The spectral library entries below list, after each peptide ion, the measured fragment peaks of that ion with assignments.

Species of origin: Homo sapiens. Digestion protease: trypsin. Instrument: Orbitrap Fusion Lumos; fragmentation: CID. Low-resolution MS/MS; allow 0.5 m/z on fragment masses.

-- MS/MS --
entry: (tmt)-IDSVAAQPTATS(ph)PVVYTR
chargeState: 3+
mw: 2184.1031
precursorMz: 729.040
MZ               Abundance [%]    Annotation
--------------------------------------------------
276.2            5                y2
358.3            12               b5++
393.9            24               b6++
439.3            35               y3
440.3            6
458.0            6
506.3            4
538.2            9                y4
547.8            4                b9-H2O++
557.0            6
578.6            14
583.6            28               b10-H2O++
587.5            4
592.5            6
627.5            47
634.0            6
636.5            100              y11++
643.0            13               b11++
644.3            16               b4
645.4            5                b4 iso1
658.1            5
663.9            7
668.2            5
668.9            6
680.3            8
682.8            4
684.7            25
704.8            7
709.6            3
711.2            6
712.4            3
715.3            32               b5
717.2            50               b12-H2O++
734.3            7                y6
735.3            5
786.4            15               b6
787.5            5                b6 iso1
815.6            5
816.4            4
824.3            5
825.2            9                b15-H3PO4++
833.4            6
865.1            13               b15-H2O++
874.2            36               b15++
886.4            3
901.4            11               y7
902.4            4                y7 iso1
913.6            5
914.4            83               b7
915.6            35               b7 iso1
946.9            3
955.3            3
956.0            6
1002.4           13               y8
1003.5           5                y8 iso1
1073.4           3                y9
1112.5           3                b9
1155.5           4
1184.5           4
1253.5           8
1254.5           7
1271.5           18               y11
1272.5           12               y11 iso1
1273.5           3
Assignment confidence: 95%